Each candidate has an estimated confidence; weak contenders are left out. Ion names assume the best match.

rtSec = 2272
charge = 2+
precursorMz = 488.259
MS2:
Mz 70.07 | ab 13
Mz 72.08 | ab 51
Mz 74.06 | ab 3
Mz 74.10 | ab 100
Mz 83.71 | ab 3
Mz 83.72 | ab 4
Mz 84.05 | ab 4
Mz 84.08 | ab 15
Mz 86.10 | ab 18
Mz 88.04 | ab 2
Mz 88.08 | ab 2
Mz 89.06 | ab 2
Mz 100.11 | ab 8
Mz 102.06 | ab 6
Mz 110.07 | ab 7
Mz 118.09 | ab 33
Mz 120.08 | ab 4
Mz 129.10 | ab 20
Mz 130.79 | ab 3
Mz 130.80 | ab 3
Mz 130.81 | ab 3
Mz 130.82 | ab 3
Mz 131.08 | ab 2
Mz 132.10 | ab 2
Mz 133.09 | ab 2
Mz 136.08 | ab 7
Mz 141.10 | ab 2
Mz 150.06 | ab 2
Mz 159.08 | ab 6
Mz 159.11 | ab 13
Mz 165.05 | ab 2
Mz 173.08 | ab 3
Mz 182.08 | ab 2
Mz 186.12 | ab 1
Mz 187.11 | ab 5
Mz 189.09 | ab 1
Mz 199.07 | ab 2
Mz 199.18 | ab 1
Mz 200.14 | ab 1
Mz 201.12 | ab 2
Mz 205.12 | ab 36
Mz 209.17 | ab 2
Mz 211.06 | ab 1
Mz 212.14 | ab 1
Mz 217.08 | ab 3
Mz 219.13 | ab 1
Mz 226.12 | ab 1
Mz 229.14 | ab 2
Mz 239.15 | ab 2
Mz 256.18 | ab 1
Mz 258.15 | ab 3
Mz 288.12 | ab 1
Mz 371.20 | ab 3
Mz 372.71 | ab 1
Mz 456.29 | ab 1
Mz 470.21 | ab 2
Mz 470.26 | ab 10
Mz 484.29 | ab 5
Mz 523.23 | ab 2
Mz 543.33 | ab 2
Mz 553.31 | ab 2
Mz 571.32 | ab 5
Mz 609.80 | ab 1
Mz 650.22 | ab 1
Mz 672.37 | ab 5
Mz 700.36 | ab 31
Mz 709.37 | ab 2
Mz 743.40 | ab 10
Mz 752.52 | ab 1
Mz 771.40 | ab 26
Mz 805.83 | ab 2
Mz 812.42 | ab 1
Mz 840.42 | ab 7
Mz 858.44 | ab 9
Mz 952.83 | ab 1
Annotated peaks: {"72.08": "imm(V)", "84.05": "imm(E-H2O)", "86.10": "imm(L/I)", "88.04": "imm(D)", "102.06": "imm(E)", "118.09": "y(1)", "131.08": "int AS-CO", "159.08": "int AS", "187.11": "y(2)-H2O", "189.09": "int SE-CO", "199.07": "int SE-H2O", "201.12": "int IS", "205.12": "y(2)", "217.08": "int SE", "239.15": "b(2)-NH3", "256.18": "b(2)", "258.15": "y(3)-H2O", "288.12": "int SEA", "371.20": "b(3)", "456.29": "a(4)", "484.29": "b(4)", "543.33": "a(5)", "553.31": "b(5)-H2O", "571.32": "b(5)", "672.37": "a(6)", "700.36": "b(6)", "743.40": "a(7)", "771.40": "b(7)", "840.42": "b(8)-H2O", "858.44": "b(8)"}
Leading candidate: VRDISEASV
P(correct): 99%
Elemental formula: C40H70N12O16; Matched intensity: 52%; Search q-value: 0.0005; Source protein: Small ribosomal subunit protein eS26 (RPS26, P62854); Taxon: Homo sapiens; Precursor neutral mass: 974.503 Da

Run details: Sample source (organism): Homo sapiens. Sample preparation did not include digestion with a protease. Acquired on Q Exactive HF.